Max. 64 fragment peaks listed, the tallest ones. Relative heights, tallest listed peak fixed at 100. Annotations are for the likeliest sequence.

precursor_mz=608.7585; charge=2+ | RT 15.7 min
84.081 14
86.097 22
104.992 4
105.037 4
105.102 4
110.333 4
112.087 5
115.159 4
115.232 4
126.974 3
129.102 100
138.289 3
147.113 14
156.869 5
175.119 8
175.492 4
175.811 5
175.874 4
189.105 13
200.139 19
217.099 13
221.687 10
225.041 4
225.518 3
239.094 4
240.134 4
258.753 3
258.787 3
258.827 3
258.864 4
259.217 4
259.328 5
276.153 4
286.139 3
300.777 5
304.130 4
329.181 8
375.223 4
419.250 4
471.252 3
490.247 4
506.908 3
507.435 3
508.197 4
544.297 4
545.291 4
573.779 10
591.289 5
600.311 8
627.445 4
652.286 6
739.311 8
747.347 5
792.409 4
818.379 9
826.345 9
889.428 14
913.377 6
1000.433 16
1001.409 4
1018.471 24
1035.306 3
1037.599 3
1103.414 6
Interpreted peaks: 86.097 is imm L/I, 217.099 is b2, 189.105 is a2, 826.345 is y8, 175.119 is y1, 739.311 is y7, 1103.414 is y11, 652.286 is y6, 913.377 is y9, 112.087 is imm R-NH3, 304.130 is b3
Peptide call: LCSSSSSDTSSR
P(correct): 99%
Modified residues: none | Chemical formula: C44H77N15O23S | Monoisotopic mass: 1215.5037 Da | Bond coverage: 7 of 11 | Protein match: Zinc finger C3HC-type protein 1 (ZC3HC1, Q86WB0) | Residues: 405-416 | Protein's organism: Homo sapiens | Measured neutral mass: 1215.502 Da | Residues whose order the peaks leave open: S7-S11
Looks chimeric with: AKEAAEQDVEK [z=2] - 147.113 is y1, 200.139 is b2, 276.153 is y2, 329.181 is b3, 375.223 is y3, 471.252 is b5, 490.247 is y4, 747.347 is y6, 818.379 is y7

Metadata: The sample was obtained from Homo sapiens. Conditions of this sample: strain: HEK293; material: cell lysate; extract: GFP-Trap affinity pull-down. Digestion enzyme: trypsin. Run on Q Exactive HF-X, fragmented with HCD.